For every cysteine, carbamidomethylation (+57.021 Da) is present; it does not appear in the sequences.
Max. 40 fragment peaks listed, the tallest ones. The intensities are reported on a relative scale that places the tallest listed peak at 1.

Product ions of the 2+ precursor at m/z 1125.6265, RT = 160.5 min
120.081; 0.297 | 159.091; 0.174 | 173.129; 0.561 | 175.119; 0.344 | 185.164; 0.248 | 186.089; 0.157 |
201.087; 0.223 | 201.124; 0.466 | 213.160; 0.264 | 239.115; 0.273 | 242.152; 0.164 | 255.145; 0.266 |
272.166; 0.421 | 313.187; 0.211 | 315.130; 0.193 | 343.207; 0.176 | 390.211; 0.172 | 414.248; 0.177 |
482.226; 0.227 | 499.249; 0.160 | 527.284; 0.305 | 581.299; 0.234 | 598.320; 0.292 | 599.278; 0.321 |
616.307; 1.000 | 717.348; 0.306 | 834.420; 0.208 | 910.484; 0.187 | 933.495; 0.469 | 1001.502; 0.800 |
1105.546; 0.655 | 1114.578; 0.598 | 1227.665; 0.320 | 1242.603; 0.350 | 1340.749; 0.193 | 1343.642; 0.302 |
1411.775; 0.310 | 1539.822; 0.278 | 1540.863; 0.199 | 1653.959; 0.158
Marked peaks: 175.119: y(1), 390.211: y(3), 616.307: y(5), 717.348: y(6), 1001.502: y(9), 1114.578: y(10), 1227.665: y(11), 1340.749: y(12), 1411.775: y(13), 1539.822: y(14), 213.160: b(2), 527.284: b(5), 598.320: b(6), 910.484: b(9), 599.278: y(5)-NH3, 581.299: b(6)-NH3, 185.164: a(2), 186.089: internal NA, 242.152: internal LQ, 313.187: internal ALQ, 315.130: internal ENA
Assignment: VIENAALQALIIGNLTPEQSR, probability 0.99
PTMs: none | Theoretical neutral mass: 2249.2379 Da | Mass error: +0.2 ppm | Matched intensity: 54% | Backbone bonds with an ion: 13 of 20 | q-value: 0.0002 | Protein: Protease 3 (ptrA, B4F2F8) | Protein's organism: Proteus mirabilis | Neutral mass: 2249.238 Da | Specificity: one end was not made by the enzyme

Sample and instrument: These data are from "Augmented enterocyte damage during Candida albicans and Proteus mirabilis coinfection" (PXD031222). The study covers Candida albicans and Proteus mirabilis HI4320. Sample details: strain: HI4320; medium: KBM cell culture medium; treatment: none (unconditioned medium); time: 5 h. The proteins had been digested by trypsin. Data were collected on Q Exactive HF.